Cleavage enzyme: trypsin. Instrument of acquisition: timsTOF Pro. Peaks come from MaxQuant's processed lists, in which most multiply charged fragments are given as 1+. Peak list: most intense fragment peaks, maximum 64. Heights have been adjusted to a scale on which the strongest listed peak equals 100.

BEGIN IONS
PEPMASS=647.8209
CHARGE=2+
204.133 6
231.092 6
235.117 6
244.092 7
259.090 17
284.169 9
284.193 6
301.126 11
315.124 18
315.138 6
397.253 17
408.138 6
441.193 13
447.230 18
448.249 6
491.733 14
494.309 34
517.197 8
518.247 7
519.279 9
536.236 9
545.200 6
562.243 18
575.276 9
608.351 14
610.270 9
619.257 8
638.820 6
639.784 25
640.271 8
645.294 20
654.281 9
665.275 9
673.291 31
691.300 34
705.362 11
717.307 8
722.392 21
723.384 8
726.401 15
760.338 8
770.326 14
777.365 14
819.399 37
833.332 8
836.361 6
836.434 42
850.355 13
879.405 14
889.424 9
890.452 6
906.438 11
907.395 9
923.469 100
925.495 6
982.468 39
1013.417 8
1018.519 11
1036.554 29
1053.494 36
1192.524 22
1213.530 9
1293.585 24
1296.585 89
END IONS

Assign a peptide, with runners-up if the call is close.
EEISNNNPHLK
Conf.: confident

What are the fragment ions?
b(2) 259.09
y(3) 397.25
b(4)-H2O 441.19
y(4) 494.31
y(5) 608.35
p-H2O^2 638.82
y(6)-NH3 705.36
y(6) 722.39
y(7)-NH3 819.40
y(7) 836.43
y(8)-NH3 906.44
y(8) 923.47
y(9) 1036.55

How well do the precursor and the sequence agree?
Theoretical m/z = 647.8229, thus error = -3.1 ppm.

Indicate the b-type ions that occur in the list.
b2.

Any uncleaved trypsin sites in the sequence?
No missed cleavages.